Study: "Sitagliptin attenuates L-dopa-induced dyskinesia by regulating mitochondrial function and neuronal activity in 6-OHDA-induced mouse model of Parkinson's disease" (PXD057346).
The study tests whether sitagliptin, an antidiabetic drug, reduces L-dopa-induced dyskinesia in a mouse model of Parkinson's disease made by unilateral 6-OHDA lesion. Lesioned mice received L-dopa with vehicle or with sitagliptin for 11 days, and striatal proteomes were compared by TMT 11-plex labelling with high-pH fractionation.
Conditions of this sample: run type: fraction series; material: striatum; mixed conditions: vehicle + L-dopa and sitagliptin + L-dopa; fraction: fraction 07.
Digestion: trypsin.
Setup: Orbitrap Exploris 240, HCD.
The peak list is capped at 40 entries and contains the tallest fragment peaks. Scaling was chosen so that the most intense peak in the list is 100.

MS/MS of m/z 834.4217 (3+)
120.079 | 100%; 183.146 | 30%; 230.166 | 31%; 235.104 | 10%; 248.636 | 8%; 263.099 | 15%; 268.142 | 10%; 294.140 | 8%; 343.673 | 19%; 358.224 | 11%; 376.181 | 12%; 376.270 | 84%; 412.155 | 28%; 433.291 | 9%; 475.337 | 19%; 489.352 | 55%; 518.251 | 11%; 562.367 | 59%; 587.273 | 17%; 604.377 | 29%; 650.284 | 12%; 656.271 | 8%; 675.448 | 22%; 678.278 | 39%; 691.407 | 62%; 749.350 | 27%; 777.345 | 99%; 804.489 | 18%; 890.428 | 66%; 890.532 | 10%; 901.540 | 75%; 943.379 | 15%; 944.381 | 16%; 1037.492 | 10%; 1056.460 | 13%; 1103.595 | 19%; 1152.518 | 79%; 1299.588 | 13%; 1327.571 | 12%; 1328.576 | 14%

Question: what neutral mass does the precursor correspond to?
2500.243 Da, obtained as 3 × (m/z − 1.00728).

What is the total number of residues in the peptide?
It contains 17 residues.

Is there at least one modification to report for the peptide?
Yes, a TMT 6/10/11-plex tag on the N-terminus, carbamidomethylation on C2, carbamidomethylation on C3 and a TMT 6/10/11-plex tag on K17.

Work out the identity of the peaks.
376.27 → y(1) +K(tmt)
489.35 → y(2) +L
604.38 → y(3) +D
691.41 → y(4) +S
804.49 → y(5) +L
901.54 → y(6) +P
1103.60 → y(8) +SD
358.22 → b(1) +(tmt)-Q
518.25 → b(2) +C(cam)
678.28 → b(3) +C(cam)
777.35 → b(4) +V
890.43 → b(5) +L
1037.49 → b(6) +F
1152.52 → b(7) +D
1299.59 → b(8) +F
650.28 → a(3)
749.35 → a(4)
235.10 → int FD-CO
263.10 → int FD
376.18 → int LFD
120.08 → immonium F
230.17 → intact tag

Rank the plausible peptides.
(tmt)-QC(cam)C(cam)VLFDFVSDPLSDLK(tmt)
Confidence in the match: 0.99

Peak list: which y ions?
y1, y2, y3, y4, y5, y6 and y8.

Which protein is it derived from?
Serine/threonine-protein phosphatase 2A 56 kDa regulatory subunit gamma isoform (Ppp2r5c, Q60996), residues 48 to 64; the same sequence is also encoded elsewhere (other genes: 1).

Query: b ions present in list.
b1, b2, b3, b4, b5, b6, b7 and b8.

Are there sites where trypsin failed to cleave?
None present.